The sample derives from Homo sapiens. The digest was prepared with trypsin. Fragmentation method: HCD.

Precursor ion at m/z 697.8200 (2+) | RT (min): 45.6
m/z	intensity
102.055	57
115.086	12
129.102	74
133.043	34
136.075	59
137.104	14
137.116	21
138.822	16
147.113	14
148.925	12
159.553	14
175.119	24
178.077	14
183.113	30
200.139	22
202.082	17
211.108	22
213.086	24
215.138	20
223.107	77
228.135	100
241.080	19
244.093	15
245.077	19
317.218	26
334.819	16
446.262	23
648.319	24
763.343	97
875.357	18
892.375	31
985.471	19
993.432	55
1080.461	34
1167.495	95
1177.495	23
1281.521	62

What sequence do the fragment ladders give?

Precursor: m/z 697.8200; charge: 2+; neutral mass: 1393.625 Da.

Beginning at water plus a proton (19.018), read the y ions from the C-terminus:
y1 147.113: +128.095 = K
y3 317.218: +170.105 = maybe A + V, or G + L/I; order not shown
y4 446.262: +129.044 = E
y6 648.319: +202.057 = maybe D + S; order not shown
y7 763.343: +115.024 = perhaps D
y8 892.375: +129.032 = E
y9 993.432: +101.057 = T
y10 1080.461: +87.029 = S
y11 1167.495: +87.034 = S
y12 1281.521: +114.026 = N
Remaining mass between the last y ion and MH+: 113.11 = L/I

Combined: LNSSTE[115.024][202.057]E[170.105]K. These steps give only the mass of each gap. Read L as L or I.

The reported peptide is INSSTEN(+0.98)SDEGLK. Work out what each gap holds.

Gap 115.024 -> N(+0.98) (115.027)
Gap 202.057 -> SD (202.059)
Gap 170.105 -> GL (170.106)
The whole peptide comes to 1393.621 Da, against 1393.625 measured.

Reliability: confident, 99%
Peak assignments: y1 147.113, y3 317.218, y4 446.262, y6 648.319, y7 763.343, y8 892.375, y9 993.432, y10 1080.461, y11 1167.495, y12 1281.521, b2 228.135, y1-H2O 129.102, y8-NH3 875.357, b2-NH3 211.108, a2 200.139, internal NS 202.082, internal EN(+0.98) 245.077, imm. E 102.055